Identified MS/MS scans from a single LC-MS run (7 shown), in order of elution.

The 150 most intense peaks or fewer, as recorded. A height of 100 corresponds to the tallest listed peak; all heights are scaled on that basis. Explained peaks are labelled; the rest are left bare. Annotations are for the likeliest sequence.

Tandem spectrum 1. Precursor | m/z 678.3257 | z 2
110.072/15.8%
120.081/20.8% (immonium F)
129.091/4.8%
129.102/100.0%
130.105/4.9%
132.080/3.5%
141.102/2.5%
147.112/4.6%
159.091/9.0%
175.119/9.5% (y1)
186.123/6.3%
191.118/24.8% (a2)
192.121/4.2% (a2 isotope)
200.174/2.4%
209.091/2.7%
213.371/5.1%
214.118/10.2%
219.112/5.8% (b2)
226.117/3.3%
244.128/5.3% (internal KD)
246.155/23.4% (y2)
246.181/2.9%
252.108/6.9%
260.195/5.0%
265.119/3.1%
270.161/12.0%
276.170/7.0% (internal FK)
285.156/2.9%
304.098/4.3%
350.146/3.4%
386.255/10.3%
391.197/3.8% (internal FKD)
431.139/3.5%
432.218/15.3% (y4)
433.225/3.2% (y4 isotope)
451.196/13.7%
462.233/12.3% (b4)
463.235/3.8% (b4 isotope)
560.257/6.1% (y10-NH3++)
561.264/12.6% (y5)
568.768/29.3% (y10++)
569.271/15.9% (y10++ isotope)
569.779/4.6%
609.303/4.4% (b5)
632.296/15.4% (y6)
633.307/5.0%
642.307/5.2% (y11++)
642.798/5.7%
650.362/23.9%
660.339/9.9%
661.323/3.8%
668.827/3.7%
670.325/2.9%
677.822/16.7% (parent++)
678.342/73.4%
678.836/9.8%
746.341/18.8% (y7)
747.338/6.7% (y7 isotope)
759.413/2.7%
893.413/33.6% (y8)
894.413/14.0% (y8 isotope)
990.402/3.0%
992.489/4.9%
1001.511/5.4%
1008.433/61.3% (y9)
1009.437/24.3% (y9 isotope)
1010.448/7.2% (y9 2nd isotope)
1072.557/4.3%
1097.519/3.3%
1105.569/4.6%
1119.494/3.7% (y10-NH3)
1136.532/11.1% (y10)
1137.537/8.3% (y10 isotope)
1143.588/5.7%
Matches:
- AFKDFNAEGEAR via the M+1 peak | 99%

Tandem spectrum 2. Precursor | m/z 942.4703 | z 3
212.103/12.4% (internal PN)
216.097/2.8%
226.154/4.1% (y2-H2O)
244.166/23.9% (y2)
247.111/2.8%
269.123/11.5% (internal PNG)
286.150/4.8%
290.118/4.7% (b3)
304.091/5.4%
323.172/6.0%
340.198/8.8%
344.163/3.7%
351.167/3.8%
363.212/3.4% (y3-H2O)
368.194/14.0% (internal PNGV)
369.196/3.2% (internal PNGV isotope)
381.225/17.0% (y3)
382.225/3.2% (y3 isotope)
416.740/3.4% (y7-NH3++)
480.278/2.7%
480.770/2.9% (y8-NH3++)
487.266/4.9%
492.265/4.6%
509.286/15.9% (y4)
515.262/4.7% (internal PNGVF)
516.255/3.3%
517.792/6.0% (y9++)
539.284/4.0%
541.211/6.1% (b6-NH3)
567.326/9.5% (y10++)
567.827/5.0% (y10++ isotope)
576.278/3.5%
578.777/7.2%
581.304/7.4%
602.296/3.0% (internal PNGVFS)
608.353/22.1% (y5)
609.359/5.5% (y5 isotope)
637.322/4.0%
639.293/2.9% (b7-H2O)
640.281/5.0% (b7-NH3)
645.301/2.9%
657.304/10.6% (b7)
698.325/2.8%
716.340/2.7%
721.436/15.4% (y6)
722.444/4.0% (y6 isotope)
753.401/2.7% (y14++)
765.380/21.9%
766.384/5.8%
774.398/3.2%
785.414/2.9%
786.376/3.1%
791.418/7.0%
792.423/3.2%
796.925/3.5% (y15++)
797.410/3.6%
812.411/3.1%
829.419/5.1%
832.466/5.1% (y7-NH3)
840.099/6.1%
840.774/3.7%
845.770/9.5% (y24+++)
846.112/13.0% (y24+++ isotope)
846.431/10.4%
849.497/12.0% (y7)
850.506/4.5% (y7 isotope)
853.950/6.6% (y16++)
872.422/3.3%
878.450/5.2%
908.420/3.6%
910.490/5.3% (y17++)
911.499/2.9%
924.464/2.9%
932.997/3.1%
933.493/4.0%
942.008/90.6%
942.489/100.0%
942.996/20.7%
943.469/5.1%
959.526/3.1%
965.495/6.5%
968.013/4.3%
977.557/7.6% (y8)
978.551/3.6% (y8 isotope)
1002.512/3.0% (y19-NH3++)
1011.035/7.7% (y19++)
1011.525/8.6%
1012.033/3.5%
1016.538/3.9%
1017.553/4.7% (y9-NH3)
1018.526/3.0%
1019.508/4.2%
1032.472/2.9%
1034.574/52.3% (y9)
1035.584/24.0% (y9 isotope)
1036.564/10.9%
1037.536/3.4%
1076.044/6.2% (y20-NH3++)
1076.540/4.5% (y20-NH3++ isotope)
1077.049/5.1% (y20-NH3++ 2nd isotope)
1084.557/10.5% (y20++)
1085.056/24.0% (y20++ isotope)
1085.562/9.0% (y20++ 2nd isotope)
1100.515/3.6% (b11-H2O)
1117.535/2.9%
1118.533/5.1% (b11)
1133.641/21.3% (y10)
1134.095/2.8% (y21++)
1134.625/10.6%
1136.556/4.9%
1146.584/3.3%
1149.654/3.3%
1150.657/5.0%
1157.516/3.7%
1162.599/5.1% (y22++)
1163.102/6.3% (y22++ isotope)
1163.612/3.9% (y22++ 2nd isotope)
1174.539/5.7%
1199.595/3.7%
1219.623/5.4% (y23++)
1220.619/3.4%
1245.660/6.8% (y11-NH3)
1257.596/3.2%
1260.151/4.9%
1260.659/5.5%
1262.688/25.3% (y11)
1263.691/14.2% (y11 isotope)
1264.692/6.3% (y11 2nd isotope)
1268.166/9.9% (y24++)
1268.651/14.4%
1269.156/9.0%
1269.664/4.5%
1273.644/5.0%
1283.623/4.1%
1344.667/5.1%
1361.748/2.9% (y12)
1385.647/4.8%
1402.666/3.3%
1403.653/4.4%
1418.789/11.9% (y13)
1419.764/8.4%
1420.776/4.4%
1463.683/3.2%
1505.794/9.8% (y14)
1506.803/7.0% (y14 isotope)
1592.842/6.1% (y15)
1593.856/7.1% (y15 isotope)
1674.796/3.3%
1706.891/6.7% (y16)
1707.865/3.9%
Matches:
- TGMPNGVFSNLNSSGVEVGQQLVQHPK via the M+1 peak | 98%

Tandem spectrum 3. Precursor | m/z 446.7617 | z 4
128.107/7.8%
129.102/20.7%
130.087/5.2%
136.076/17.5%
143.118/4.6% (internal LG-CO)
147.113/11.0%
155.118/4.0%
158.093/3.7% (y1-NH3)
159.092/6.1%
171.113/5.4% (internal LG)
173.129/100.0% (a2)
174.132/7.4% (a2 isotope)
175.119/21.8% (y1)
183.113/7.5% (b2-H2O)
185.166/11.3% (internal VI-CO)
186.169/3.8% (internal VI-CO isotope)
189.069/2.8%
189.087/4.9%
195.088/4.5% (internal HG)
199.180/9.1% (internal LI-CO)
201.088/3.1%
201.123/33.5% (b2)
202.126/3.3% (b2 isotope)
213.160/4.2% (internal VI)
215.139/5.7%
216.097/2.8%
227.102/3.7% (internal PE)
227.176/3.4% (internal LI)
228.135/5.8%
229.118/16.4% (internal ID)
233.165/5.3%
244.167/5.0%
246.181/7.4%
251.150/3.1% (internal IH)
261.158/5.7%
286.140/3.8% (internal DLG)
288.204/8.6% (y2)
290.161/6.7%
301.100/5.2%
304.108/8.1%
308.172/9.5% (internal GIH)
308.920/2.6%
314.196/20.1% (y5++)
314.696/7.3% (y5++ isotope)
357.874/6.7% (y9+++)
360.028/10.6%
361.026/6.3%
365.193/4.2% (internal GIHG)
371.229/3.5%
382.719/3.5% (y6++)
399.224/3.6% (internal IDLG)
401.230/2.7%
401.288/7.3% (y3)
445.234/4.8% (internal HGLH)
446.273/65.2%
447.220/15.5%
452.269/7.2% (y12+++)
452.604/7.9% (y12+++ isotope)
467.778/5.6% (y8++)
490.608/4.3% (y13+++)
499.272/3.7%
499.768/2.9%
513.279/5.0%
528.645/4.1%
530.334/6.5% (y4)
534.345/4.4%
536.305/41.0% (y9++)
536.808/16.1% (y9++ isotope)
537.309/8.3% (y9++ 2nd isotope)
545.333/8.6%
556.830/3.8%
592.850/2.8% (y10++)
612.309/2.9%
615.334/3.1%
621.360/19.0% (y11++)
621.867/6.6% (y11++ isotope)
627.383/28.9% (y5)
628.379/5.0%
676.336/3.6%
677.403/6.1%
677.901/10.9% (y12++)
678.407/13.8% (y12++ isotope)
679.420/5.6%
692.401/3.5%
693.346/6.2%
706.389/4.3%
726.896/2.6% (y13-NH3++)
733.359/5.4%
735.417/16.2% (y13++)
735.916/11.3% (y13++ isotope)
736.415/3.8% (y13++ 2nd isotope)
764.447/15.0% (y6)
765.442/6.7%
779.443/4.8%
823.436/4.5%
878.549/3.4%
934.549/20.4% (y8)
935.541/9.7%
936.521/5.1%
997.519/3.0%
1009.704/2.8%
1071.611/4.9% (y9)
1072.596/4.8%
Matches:
- TVIDLGIHGLHPELIR via the M+1 peak | 99%

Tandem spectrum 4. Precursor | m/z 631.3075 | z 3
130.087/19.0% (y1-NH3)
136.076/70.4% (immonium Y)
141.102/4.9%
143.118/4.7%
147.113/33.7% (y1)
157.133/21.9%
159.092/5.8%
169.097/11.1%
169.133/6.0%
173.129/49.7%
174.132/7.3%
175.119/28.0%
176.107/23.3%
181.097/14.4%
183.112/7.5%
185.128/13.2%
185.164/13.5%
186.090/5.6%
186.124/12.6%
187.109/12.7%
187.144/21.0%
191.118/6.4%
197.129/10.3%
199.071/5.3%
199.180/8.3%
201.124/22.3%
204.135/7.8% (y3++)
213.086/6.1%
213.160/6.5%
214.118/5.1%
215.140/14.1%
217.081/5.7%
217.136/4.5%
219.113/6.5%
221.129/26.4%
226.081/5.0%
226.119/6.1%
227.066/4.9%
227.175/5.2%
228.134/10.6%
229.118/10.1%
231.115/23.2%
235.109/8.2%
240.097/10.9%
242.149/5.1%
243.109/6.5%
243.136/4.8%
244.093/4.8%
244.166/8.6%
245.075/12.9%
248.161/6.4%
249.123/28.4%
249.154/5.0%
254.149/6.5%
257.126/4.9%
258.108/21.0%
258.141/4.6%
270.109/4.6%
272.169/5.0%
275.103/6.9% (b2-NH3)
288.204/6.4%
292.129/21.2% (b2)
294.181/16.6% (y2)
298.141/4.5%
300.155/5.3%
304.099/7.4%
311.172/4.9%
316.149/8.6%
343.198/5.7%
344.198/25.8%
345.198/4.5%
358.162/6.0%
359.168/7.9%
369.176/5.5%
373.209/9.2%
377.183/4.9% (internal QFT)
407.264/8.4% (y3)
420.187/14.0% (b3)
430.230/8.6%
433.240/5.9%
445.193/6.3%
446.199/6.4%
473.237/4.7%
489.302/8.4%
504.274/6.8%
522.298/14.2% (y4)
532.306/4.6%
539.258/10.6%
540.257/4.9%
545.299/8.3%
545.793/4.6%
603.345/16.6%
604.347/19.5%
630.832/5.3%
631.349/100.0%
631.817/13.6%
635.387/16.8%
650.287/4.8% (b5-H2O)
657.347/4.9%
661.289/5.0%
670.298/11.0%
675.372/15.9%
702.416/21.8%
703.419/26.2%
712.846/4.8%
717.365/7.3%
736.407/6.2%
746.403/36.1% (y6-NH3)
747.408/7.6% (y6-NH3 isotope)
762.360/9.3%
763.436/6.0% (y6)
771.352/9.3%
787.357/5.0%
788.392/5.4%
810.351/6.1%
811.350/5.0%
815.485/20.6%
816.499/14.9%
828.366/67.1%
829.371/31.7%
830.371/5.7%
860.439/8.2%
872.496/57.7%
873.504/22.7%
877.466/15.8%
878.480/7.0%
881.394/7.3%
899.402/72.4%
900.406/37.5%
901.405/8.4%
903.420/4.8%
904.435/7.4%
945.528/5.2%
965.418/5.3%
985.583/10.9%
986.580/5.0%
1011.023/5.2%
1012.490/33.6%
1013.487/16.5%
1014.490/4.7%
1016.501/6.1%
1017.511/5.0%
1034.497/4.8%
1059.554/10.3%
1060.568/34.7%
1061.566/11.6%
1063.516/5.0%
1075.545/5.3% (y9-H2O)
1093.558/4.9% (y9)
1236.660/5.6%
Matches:
- YQQFTEDTNQLDLFK via the M+2 peak | 99%

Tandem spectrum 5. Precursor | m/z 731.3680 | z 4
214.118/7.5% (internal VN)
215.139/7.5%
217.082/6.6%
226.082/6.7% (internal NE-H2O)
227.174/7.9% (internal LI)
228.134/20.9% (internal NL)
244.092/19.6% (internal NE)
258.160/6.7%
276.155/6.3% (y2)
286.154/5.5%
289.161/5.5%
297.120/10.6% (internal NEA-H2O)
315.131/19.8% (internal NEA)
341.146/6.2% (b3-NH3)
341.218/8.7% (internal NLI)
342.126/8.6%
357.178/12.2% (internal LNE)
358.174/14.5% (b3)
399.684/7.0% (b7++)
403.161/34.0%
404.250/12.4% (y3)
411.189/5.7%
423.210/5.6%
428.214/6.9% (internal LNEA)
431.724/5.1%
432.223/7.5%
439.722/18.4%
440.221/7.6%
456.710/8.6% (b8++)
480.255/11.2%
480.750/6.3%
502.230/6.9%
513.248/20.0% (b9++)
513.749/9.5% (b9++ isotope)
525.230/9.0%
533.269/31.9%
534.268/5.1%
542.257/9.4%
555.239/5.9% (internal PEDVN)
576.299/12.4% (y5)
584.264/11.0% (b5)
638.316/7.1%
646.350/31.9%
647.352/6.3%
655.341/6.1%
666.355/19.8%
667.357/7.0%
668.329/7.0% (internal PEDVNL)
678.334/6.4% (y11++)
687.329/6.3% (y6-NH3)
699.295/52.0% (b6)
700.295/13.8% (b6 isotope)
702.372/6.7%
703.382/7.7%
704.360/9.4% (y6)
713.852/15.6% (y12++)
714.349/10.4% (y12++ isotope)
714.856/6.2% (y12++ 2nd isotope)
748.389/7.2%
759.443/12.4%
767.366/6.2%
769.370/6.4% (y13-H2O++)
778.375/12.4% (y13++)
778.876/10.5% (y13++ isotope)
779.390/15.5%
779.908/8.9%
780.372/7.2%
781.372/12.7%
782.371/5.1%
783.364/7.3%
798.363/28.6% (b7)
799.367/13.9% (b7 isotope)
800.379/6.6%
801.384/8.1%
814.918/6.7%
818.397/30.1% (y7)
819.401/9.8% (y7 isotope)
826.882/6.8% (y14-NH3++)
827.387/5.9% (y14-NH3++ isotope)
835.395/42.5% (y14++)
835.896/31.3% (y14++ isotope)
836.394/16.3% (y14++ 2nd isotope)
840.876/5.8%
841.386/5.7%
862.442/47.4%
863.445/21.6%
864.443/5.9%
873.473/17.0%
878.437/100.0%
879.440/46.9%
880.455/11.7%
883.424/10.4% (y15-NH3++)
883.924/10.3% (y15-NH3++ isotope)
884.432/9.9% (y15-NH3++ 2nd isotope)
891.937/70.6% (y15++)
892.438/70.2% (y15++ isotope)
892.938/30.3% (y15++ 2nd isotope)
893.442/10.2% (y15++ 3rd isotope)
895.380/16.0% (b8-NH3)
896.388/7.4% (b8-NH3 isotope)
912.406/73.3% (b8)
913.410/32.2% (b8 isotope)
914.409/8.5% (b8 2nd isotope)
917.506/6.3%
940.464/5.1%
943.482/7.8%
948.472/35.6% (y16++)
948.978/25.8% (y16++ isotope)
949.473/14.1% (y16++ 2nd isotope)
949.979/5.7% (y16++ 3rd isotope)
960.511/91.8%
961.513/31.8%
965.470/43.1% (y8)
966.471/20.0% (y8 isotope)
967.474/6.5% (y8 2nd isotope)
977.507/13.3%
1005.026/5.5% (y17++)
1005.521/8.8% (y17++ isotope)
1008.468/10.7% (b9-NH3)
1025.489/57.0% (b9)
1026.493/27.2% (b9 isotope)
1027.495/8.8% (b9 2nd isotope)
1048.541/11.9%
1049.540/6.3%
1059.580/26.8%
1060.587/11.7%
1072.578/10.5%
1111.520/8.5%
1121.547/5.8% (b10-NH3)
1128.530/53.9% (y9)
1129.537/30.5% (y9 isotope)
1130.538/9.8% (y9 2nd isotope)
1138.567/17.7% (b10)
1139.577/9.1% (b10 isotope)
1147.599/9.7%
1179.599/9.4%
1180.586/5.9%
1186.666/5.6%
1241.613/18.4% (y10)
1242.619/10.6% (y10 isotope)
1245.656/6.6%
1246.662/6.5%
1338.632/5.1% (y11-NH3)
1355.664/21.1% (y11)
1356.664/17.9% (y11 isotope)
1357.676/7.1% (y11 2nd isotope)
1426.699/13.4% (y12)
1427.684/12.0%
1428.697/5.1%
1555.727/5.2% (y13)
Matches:
- KNDPEDVNLILNEANLYFNQGDKEK via the M+2 peak | 99%

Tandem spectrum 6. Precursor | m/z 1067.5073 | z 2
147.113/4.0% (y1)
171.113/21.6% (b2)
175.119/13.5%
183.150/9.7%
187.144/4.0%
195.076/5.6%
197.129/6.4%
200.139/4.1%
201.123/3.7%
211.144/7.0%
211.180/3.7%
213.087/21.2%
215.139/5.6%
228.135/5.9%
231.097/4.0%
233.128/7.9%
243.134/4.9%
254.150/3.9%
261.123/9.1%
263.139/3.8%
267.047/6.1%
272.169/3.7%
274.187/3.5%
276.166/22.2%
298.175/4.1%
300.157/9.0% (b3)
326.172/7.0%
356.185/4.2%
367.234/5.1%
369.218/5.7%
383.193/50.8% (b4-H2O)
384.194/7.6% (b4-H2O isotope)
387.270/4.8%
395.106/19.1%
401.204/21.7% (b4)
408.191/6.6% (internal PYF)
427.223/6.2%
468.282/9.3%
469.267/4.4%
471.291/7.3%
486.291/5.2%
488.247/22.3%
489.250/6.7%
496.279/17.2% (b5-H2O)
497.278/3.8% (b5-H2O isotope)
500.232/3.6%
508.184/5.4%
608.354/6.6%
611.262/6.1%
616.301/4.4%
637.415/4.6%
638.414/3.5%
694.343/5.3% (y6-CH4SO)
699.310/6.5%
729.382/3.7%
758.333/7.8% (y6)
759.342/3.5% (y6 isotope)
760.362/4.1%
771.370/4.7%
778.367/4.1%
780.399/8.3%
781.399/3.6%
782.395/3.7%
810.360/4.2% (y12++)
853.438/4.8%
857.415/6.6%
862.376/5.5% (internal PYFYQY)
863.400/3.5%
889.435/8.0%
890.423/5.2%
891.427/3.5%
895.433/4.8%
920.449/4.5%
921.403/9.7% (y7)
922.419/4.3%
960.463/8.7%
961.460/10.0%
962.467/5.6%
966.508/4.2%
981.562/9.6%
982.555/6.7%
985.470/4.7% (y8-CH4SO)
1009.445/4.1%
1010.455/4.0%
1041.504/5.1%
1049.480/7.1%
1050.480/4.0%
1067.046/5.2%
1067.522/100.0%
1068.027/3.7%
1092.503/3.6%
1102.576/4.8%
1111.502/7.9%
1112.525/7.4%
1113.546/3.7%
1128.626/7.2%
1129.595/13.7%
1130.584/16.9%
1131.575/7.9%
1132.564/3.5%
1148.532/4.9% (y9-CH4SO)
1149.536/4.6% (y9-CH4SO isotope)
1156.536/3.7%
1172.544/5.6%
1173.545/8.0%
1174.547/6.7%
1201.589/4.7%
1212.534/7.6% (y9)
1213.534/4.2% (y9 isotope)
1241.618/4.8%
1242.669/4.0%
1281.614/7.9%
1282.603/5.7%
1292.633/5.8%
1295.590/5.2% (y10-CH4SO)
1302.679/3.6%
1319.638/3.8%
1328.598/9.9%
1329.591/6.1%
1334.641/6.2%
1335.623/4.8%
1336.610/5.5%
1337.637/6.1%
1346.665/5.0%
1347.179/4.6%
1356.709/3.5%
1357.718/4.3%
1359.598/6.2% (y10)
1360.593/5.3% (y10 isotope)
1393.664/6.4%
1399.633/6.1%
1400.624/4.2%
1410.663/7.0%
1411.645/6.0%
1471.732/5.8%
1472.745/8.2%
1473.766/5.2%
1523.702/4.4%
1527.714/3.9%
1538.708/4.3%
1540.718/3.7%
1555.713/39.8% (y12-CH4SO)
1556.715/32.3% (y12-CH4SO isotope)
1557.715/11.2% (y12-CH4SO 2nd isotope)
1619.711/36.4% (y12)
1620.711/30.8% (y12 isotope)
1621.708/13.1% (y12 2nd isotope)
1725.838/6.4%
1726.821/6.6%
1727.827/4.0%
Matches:
- GIETIPYFYQYFTEM(+15.99)SK via the M+1 peak | 99%

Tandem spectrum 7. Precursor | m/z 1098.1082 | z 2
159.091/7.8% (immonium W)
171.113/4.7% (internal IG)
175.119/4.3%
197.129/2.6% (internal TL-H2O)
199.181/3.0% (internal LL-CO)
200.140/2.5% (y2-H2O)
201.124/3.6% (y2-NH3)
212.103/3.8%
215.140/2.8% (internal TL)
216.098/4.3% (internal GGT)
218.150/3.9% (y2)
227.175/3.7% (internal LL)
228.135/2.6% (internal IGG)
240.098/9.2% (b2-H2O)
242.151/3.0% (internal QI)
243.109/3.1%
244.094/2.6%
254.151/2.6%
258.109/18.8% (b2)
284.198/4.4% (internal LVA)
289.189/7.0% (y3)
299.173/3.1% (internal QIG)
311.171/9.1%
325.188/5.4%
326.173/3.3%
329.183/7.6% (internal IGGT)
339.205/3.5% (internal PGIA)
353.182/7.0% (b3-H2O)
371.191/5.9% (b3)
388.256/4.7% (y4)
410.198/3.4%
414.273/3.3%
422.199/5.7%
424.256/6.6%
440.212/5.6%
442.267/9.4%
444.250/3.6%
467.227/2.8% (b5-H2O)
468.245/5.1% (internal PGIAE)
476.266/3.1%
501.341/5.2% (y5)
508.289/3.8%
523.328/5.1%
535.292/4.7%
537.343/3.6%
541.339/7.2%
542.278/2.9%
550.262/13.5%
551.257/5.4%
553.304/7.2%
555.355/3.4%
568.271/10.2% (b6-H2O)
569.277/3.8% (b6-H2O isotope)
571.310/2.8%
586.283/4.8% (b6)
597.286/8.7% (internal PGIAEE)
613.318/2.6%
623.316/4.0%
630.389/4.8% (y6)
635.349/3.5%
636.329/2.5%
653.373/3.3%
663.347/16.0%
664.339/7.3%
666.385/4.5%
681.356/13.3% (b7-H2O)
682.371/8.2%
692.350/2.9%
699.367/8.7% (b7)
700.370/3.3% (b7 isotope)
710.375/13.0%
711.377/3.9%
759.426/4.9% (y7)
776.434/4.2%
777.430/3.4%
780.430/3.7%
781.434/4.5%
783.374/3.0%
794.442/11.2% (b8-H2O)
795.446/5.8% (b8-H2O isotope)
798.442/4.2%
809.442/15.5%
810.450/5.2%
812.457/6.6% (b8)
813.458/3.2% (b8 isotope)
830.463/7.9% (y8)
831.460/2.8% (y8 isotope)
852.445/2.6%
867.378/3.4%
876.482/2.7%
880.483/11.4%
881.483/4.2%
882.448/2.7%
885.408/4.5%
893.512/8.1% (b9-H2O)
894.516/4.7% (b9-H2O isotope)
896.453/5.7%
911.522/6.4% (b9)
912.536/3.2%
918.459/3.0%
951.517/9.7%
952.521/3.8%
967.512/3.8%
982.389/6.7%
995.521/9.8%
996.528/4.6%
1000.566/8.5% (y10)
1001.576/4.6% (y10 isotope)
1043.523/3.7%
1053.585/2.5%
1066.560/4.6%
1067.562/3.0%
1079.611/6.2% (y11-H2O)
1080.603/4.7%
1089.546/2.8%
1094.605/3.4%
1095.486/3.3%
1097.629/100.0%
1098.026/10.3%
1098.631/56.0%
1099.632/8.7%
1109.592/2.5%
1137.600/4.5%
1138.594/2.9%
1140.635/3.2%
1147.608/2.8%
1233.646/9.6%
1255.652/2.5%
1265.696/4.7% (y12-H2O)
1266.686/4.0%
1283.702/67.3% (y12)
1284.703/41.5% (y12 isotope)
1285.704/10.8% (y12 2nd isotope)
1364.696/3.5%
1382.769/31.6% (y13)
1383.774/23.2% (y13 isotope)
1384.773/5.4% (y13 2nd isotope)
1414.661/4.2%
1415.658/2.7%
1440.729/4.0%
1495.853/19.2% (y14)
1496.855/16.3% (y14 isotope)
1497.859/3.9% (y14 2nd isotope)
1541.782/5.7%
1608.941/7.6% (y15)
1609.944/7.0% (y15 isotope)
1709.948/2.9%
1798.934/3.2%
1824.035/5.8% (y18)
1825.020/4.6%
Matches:
- EQIGGTLLVWPGIAEELVAAK via the M+1 peak | 99%

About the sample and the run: Species sampled: Maribacter sp. MAR_2009_72. The study asks how particle-associated Maribacter strains degrade laminarin without a canonical polysaccharide utilization locus. Maribacter sp. MAR_2009_72 was grown on limiting casamino acids alone or with added laminarin, glucose or galactose, in triplicate cultures, and whole-cell proteomes were compared. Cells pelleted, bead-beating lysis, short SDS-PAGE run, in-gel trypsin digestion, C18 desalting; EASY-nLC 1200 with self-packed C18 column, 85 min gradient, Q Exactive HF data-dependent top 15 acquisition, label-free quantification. Sample conditions: strain: MAR_2009_72 (DSM 29384); material: cells; medium: HaHa_100V with 0.3 g/L casamino acids; treatment: galactose; dose: 2 g/L; time: harvest at OD600 0.25. The digestion used trypsin. MS/MS on Q Exactive HF, fragmentation by HCD.